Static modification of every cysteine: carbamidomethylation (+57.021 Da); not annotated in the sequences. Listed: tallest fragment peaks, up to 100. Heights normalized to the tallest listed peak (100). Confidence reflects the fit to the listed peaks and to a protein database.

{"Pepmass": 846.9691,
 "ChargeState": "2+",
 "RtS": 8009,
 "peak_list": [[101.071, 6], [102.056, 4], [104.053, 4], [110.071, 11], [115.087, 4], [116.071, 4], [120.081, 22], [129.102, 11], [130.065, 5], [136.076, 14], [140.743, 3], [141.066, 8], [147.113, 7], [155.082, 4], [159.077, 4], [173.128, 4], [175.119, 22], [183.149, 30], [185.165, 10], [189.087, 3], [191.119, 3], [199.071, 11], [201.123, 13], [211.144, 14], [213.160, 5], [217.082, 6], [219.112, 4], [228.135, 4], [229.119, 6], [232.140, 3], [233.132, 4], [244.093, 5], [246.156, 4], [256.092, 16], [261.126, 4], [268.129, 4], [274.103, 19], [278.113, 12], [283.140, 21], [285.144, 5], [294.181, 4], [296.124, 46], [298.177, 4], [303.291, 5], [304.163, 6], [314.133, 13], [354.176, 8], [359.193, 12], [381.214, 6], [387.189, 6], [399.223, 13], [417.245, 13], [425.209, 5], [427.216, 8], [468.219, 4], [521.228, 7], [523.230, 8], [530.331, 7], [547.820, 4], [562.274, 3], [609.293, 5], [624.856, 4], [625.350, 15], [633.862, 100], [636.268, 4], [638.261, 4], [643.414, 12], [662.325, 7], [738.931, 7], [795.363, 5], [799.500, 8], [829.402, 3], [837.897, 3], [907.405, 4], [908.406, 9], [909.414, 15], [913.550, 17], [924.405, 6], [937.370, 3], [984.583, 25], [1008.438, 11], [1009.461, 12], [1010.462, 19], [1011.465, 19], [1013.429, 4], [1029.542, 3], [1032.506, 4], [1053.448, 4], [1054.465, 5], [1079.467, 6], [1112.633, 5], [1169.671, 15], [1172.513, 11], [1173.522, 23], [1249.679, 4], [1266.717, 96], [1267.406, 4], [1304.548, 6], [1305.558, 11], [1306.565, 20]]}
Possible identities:
* ESPLPGQANGVLILER (0.99)
Modified residues: none
Elemental formula: C74H125N21O24
Precursor error: +1.8 ppm
Intensity explained: 54%
Source protein: Tumor protein p63-regulated gene 1-like protein (TPRG1L, Q5T0D9)
Protein positions: 226-241
Species: Homo sapiens
Peak labels: y1 +R 175.119, y2 +E 304.163, y3 +L 417.245, y4 +I 530.331, y5 +L 643.414, y7 +GV 799.500, y8 +N 913.550, y9 +A 984.583, y10 +Q 1112.633, y11 +G 1169.671, y12 +P 1266.717, y12(2+) 633.862, y14(2+) +PL 738.931, b2 +ES 217.082, b3 +P 314.133, b4 +L 427.216, y10-18(2+) 547.820, y12-17 1249.679, y12-18(2+) 624.856, y12-17(2+) 625.350, b2-18 199.071, b3-18 296.124, b11-18 1032.506, a1 102.056, a2 189.087, a4 399.223, PG internal 155.082, PL-28 internal 183.149, VL-28 internal 185.165, PL internal 211.144, VL internal 213.160, PGQ internal 283.140, SPL internal 298.177, PGQA internal 354.176, PGQAN internal 468.219, imm Q 101.071

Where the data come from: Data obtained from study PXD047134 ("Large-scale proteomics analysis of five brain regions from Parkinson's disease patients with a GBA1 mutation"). The analysed material came from Homo sapiens. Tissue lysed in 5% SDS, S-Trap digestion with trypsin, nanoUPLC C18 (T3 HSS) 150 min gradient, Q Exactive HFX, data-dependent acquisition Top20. Sample details: material: brain tissue; clinical group: idiopathic Parkinson's disease. For digestion, trypsin was used. Fragmentation technique: HCD.